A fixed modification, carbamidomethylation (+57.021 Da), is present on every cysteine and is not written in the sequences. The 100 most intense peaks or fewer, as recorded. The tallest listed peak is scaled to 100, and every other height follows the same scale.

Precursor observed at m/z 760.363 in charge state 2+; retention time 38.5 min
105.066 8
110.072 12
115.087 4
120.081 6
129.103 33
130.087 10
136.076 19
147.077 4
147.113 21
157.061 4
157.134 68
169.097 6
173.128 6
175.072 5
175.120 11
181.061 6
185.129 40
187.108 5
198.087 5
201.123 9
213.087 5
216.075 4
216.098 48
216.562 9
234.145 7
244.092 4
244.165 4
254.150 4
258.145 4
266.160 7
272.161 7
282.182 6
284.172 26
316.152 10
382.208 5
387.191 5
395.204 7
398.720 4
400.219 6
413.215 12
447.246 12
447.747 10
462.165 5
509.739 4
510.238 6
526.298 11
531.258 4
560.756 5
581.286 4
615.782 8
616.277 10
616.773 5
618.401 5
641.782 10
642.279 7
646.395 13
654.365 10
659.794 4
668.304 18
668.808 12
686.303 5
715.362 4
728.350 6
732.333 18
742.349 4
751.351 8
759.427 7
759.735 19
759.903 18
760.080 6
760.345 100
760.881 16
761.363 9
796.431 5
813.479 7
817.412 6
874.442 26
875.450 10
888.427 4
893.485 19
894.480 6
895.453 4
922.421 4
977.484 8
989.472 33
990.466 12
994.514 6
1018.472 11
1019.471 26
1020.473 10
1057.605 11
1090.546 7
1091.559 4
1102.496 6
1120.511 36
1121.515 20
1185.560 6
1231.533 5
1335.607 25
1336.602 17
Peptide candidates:
1. AISQMN[Deamidated]GYQIEHK (confident)
Mods: deamidation on N6; Elemental formula: C65H102N18O22S; Calculated monoisotopic mass: 1518.7137 Da; Cleavages seen: 11 of 12; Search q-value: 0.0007; Species: Ectocarpus siliculosus; Precursor neutral mass: 1518.711 Da; Residues the ladder does not order: A1-I2
Ion assignments:
110.072  immonium H
129.103  y1-H2O
130.087  y1-NH3
136.076  immonium Y
147.113  y1
157.134  a2
173.128  internal IS-CO
185.129  b2
198.087  internal SQ-H2O
201.123  internal IS
216.098  internal SQ
244.165  a3
254.150  b3-H2O
266.160  y2-H2O
272.161  b3
284.172  y2
382.208  b4-H2O
395.204  y3-H2O
400.219  b4
413.215  y3
462.165  internal SQMN[Deamidated]
526.298  y4
531.258  b5
560.756  y9++
615.782  y10-H2O++
616.277  y10-NH3++
654.365  y5
659.794  y11-NH3++
668.304  y11++
668.808  y11++ iso1
751.351  precursor-H2O++
817.412  y6
874.442  y7
875.450  y7 iso1
989.472  y8
1102.496  y9-H2O
1120.511  y9
1121.515  y9 iso1
1231.533  y10-NH3
1335.607  y11
1336.602  y11 iso1

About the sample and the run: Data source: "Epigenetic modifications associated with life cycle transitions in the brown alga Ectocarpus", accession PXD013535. Species of origin: Ectocarpus siliculosus. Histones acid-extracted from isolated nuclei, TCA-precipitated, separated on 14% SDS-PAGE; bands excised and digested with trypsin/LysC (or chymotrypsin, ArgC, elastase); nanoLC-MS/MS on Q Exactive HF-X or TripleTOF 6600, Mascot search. Experimental condition: strain: Ec32; material: histones from isolated nuclei; extract: acid-extracted histones, SDS-PAGE gel band, protease digest. Peptides were produced with trypsin as the protease. Run on Q Exactive HF-X, fragmented with HCD.